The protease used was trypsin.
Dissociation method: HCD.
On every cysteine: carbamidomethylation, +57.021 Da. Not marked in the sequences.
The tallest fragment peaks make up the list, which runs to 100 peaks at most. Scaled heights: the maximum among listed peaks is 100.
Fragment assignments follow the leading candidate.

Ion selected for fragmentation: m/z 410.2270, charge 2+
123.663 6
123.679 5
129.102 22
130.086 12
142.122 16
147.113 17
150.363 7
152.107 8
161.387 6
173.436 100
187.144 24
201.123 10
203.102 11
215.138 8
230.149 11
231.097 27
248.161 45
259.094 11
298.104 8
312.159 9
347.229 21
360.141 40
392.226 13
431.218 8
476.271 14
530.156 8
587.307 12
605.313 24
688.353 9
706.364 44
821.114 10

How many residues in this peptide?
7 residues long.

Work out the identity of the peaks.
m/z 147.113: y1
m/z 248.161: y2
m/z 347.229: y3
m/z 476.271: y4
m/z 605.313: y5
m/z 706.364: y6
m/z 215.138: b2
m/z 129.102: y1-18
m/z 130.086: y1-17
m/z 230.149: y2-18
m/z 587.307: y5-18
m/z 688.353: y6-18
m/z 187.144: a2
m/z 201.123: VT internal
m/z 203.102: TE-28 internal
m/z 231.097: TE internal
m/z 259.094: EE internal
m/z 360.141: TEE internal

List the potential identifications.
  LTEEVTK 0.99

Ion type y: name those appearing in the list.
y1, y2, y3, y4, y5 and y6.

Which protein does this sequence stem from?
Unconventional myosin-VIIa (Myo7a, P97479), residues 1122 to 1128.

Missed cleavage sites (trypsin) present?
None.